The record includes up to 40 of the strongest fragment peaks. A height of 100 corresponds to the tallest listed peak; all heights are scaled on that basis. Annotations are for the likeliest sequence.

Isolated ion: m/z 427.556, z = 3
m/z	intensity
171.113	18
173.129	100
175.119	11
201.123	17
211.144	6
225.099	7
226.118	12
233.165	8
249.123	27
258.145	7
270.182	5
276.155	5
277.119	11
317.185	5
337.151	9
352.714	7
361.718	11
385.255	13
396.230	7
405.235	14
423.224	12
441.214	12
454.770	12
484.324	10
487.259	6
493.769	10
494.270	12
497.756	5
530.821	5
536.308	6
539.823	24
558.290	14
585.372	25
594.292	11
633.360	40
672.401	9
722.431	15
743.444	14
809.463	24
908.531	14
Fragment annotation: y2 +EK = 276.155 | y3 +F = 423.224 | y4 +L = 536.308 | y5 +P = 633.360 | y5++ = 317.185 | b2 +FE = 277.119 | y2-H2O = 258.145 | y6-H2O = 743.444 | y8-H2O++ = 493.769 | y9-H2O++ = 558.290 | a2 = 249.123 | int PLFE = 487.259 | y8-H2O++ 13C = 494.270
Candidate sequences:
1) FEENKPLFEK: confident, 99%
Mods: none
Molecular formula: C60H89N13O18
Theoretical neutral mass: 1279.6449 Da
Matched intensity: 29%
Likely also present: TVAVVSHTVPIR [z=3] - y1 = 175.119 | b2 = 201.123 | y3 = 385.255 | y4 = 484.324 | y5 = 585.372 | y6 = 722.431 | y7 = 809.463 | y8 = 908.531

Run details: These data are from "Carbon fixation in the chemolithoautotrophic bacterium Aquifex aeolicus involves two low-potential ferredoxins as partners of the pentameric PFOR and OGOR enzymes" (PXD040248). Sample organism: Aquifex aeolicus. Recorded for this sample: strain: VF5; material: cells; medium: SME mineral medium with H2/CO2 and thiosulfate; time: late exponential phase; extract: soluble fraction. The proteins underwent trypsin digestion. Instrument: Q Exactive, HCD.